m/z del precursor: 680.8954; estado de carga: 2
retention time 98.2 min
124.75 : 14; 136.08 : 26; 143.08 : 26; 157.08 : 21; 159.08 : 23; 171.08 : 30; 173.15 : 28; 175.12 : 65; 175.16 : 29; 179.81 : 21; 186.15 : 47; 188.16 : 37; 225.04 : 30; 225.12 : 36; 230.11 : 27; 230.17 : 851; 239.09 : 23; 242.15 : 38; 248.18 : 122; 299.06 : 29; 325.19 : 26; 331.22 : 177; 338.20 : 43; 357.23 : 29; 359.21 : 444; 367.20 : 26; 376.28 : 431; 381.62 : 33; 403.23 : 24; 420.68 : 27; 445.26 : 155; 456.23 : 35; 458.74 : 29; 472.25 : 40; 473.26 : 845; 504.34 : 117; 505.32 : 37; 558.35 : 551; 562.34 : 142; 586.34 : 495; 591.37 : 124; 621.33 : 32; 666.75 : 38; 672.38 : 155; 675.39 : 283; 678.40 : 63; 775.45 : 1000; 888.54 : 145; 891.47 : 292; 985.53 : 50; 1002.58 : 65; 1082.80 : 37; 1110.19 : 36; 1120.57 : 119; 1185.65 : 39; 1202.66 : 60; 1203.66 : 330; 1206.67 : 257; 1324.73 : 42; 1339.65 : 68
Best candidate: [+229.1629]-ENLPSSQK[+229.1629] (confident)
Precursor mass error: -0.1 ppm
Matched intensity: 67%
Backbone bonds with an ion: 7 of 7
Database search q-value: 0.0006
Source protein: NEDD4-binding protein 1 (N4BP1, O75113)
Organism: Homo sapiens
Stretches of unproven order: none
Peak identities: 230.17 (whole tag), 325.19 (int(NLP)), 331.22 (a1), 359.21 (b1), 376.28 (y1), 445.26 (a2), 456.23 (b2-NH3), 473.26 (b2), 504.34 (y2), 558.35 (a3), 586.34 (b3), 591.37 (y3), 672.38 (prec-NH3++), 678.40 (y4), 775.45 (y5), 888.54 (y6), 1002.58 (y7)

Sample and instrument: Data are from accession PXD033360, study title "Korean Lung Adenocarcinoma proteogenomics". The biological source of the sample is Homo sapiens. Recorded for this sample: material: lung tissue; clinical group: never-smoker lung adenocarcinoma without EGFR or ALK alteration; extract: tryptic peptides, high-pH reversed-phase fraction, global proteome; fraction: 10. Cleavage enzyme: trypsin. The measurements used Q Exactive as the mass spectrometer and HCD for fragmentation.